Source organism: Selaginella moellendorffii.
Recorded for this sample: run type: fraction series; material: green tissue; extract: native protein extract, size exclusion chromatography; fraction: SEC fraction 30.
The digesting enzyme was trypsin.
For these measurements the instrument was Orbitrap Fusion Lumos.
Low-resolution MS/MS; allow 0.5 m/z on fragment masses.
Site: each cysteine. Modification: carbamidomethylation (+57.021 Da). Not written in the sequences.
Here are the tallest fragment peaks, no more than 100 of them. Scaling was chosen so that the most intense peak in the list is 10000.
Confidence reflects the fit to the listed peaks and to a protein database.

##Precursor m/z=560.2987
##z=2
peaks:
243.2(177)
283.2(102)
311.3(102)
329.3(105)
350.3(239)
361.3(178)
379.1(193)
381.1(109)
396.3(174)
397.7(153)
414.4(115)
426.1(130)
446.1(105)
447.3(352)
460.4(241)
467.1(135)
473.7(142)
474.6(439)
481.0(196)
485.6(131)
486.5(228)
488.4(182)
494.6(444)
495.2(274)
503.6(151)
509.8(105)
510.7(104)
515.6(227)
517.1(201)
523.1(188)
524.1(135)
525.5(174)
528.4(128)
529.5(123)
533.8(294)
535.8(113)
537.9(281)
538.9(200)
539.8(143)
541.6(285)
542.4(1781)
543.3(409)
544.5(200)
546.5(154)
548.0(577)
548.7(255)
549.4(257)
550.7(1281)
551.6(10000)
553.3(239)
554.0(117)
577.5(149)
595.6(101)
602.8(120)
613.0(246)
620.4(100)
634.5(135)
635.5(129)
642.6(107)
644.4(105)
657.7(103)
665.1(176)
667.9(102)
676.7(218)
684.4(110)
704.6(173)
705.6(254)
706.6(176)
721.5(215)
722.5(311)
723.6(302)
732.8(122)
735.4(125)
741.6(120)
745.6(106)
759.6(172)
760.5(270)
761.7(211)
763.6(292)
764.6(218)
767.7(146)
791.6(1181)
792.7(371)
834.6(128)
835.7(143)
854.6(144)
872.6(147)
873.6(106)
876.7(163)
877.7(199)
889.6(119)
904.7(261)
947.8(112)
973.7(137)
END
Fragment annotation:
- 460.4: y4
- 791.6: y7 +DDT
- 904.7: y8 +I
- 542.4: b6-NH3
- 551.6: p-H2O++
- 792.7: y7 13C
Top hit: GGTIDDTVITK
Probability correct: 99%
Molecular formula: C47H82N12O19
Precursor error: +0.8 ppm
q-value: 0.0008
Precursor neutral mass: 1118.583 Da
Order not shown by the fragments: G1-T3, D5-T7, V8-K11